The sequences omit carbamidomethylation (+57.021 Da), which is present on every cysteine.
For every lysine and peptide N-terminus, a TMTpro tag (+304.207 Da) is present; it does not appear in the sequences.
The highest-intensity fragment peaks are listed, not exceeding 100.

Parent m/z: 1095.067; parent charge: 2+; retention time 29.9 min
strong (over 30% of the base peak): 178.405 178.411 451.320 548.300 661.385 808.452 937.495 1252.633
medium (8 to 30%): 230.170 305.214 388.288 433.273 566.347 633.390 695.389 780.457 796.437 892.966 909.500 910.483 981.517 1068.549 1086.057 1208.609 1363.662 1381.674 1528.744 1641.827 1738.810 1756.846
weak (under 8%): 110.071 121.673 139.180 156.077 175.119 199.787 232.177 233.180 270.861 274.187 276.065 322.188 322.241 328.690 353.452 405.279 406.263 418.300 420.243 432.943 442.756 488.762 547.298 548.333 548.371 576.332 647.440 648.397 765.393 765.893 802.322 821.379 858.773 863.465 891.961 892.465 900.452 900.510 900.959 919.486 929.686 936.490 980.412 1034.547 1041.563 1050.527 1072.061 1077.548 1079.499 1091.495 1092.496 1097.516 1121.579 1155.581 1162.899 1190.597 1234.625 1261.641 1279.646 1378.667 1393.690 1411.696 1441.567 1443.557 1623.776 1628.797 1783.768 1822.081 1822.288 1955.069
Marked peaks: 451.320 = y1 | 566.347 = y2 | 695.389 = y3 | 796.437 = y4 | 910.483 = y5 | 981.517 = y6 | 1068.549 = y7 | 1155.581 = y8 | 1252.633 = y9 | 1381.674 = y10 | 1528.744 = y11 | 1641.827 = y12 | 1756.846 = y13 | 433.273 = b1 | 548.300 = b2 | 661.385 = b3 | 808.452 = b4 | 937.495 = b5 | 1034.547 = b6 | 1121.579 = b7 | 1208.609 = b8 | 1279.646 = b9 | 1393.690 = b10 | 1623.776 = b12 | 1738.810 = b13 | 548.333 = y2-H2O | 892.465 = y5-H2O | 1234.625 = y9-H2O | 1363.662 = y10-H2O | 919.486 = b5-H2O | 1190.597 = b8-H2O | 1261.641 = b9-H2O | 405.279 = a1 | 633.390 = a3 | 780.457 = a4 | 909.500 = a5 | 1086.057 = precursor-H2O²⁺ | 305.214 = intact tag
Suggested sequence: QDLFEPSSANTEDK - 99%
Modifications: only the fixed ones | Intensity explained: 68% | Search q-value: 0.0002 | Protein's organism: Homo sapiens | Precursor neutral mass: 2188.119 Da | Order not shown by the fragments: none

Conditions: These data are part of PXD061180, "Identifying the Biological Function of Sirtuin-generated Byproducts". The sample comes from Homo sapiens. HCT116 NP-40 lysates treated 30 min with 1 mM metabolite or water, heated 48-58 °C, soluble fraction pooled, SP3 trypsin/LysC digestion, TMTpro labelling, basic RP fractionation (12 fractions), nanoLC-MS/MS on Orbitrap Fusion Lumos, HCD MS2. Recorded for this sample: strain: HCT116; material: cell lysate; extract: soluble fraction after 48-58 °C heat gradient; multiplexed treatments: water control, O-acetyl-ADP-ribose, ADP-ribose, nicotinamide, NAD, AMP (1 mM each). Protein digestion was performed with trypsin. Instrument = Orbitrap Fusion Lumos; fragmentation = HCD.